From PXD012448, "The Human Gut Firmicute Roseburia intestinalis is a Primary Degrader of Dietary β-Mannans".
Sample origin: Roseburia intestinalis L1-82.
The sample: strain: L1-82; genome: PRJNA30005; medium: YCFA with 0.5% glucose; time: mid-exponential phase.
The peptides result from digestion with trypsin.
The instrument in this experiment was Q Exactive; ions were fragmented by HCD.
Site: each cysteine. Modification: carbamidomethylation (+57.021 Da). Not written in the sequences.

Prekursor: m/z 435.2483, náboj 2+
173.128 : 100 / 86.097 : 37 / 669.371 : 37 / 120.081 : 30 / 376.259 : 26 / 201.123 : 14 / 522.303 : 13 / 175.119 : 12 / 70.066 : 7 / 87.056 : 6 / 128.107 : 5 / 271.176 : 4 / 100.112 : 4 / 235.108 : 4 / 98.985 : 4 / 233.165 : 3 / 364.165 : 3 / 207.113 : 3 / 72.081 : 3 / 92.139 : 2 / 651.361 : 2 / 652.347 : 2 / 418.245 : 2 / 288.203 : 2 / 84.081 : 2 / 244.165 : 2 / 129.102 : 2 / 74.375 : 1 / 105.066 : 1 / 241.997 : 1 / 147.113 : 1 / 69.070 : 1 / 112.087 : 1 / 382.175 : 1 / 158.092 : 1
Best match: SIFSFIR
Assignment confidence: very high
Molecular formula: C42H64N10O10; Theoretical neutral mass: 868.4807 Da; Precursor mass error: +1.6 ppm; Share of listed intensity explained: 79%; Bond coverage: 4 of 6; Taxon: Roseburia intestinalis; Residues whose order the peaks leave open: S1-I2, S4-F5
Fragment annotation: 86.097 is immonium L/I, 112.087 is immonium R-NH3, 120.081 is immonium F, 158.092 is y1-NH3, 173.128 is a2, 175.119 is y1, 201.123 is b2, 207.113 is int FS-CO, 235.108 is int FS, 271.176 is y2-NH3, 288.203 is y2, 364.165 is int FSF-H2O, 382.175 is int FSF, 418.245 is y3-NH3, 522.303 is y4, 651.361 is y5-H2O, 652.347 is y5-NH3, 669.371 is y5